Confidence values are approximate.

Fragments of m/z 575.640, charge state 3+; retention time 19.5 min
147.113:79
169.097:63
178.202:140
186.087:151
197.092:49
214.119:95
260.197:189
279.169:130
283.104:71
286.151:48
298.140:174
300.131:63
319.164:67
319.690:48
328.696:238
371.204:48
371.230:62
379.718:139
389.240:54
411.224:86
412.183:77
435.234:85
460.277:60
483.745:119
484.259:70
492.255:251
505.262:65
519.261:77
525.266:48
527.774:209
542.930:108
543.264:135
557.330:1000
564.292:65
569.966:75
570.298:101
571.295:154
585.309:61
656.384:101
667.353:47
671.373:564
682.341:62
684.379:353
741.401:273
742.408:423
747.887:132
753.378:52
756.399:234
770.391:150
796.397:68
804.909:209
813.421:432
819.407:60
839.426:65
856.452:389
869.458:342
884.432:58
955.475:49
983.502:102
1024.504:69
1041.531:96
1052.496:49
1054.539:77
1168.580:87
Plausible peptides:
  VNNRSIGQNANPAELK (0.99)
Modified residues: none; Formula: C71H121N25O25; Monoisotopic mass: 1723.8965 Da
Marked peaks: 147.11 y(1), 169.10 int PA, 186.09 int GQ, 197.09 b(2)-NH3, 214.12 b(2), 260.20 y(2), 279.17 y(5)²⁺, 286.15 b(5)²⁺, 298.14 int PAE, 300.13 int GQN, 371.20 b(7)²⁺, 371.23 y(3)-H2O, 389.24 y(3), 411.22 int PAEL, 412.18 int NPAE, 435.23 b(8)²⁺, 460.28 y(4), 483.75 b(9)-NH3²⁺, 484.26 b(4), 492.26 b(9)²⁺, 519.26 b(10)-NH3²⁺, 527.77 b(10)²⁺, 557.33 y(5), 569.97 parent-NH3³⁺, 570.30 parent-NH3³⁺+i, 571.30 b(5), 656.38 a(6), 667.35 b(6)-NH3, 671.37 y(6), 684.38 b(6), 741.40 b(7), 742.41 y(7), 747.89 y(14)-NH3²⁺, 756.40 y(14)²⁺, 804.91 y(15)-NH3²⁺, 813.42 y(15)²⁺, 839.43 y(8)-NH3, 856.45 y(8), 869.46 b(8), 983.50 b(9), 1024.50 y(10)-NH3, 1041.53 y(10), 1054.54 b(10), 1168.58 b(11)

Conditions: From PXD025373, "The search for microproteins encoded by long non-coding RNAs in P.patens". organism=Physcomitrium patens. Conditions of this sample: material: gametophore; extract: endogenous peptides. The peptides were analyzed without enzymatic digestion. Instrument: Q Exactive HF, HCD.